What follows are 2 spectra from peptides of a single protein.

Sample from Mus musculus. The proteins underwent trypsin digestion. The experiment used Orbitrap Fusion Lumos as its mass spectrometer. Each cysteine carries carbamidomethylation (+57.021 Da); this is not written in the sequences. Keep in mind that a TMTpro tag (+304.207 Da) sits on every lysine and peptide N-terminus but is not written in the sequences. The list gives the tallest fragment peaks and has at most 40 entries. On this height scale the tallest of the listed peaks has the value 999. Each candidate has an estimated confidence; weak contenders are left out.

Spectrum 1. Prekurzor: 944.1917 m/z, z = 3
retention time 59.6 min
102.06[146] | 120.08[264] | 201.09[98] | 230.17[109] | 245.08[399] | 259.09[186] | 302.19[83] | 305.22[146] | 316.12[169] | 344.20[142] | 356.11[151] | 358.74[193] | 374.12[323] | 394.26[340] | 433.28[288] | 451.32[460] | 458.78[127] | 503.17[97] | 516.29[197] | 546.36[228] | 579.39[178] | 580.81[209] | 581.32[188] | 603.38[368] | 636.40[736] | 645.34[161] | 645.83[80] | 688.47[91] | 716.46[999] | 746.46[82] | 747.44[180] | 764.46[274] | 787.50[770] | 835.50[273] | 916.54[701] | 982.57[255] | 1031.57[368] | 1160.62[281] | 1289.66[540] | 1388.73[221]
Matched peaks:
Imm-E 102.06
Imm-F 120.08
AE internal 201.09
ED internal 245.08
EE internal 259.09
whole tag 305.22
AED internal 316.12
EDE-18 internal 356.11
EDE internal 374.12
b1 433.28
y1 451.32
EDEE internal 503.17
b2 546.36
y2 579.39
b3 603.38
y3 636.40
a4 688.47
b4 716.46
y4-18 746.46
y4-17 747.44
y4 764.46
b5 787.50
y5 835.50
b6 916.54
y6 982.57
b7 1031.57
b8 1160.62
b9 1289.66
b10 1388.73
Top candidate: QLGLAEDEEVLFTVFAQGQK
Probability correct: 99%

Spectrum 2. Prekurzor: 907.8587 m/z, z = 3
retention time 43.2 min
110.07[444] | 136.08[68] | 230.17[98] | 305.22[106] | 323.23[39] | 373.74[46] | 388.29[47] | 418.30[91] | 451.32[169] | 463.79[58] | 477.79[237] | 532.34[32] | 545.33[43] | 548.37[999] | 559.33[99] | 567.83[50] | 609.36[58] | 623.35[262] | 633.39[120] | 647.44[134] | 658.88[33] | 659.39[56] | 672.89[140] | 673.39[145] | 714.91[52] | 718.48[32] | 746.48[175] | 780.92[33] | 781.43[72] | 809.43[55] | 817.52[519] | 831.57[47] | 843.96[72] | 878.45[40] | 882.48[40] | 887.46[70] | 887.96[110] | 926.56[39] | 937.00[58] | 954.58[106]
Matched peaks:
Imm-H 110.07
Imm-Y 136.08
whole tag 305.22
b1 418.30
y1 451.32
b6^2 477.79
b2 532.34
y2 548.37
b7^2 559.33
b8^2 623.35
b3 633.39
y3 647.44
b9^2 672.89
b9^2 isotope 673.39
a4 718.48
b4 746.48
b11^2 780.92
b12^2 809.43
b5 817.52
y5 831.57
b14-18^2 887.46
b14-17^2 887.96
b15-18^2 937.00
b6 954.58
Top candidate: LNTLAHYQVTDGSSVALVPK
Probability correct: 99%

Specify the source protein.
Plexin-A1 (Plxna1, P70206).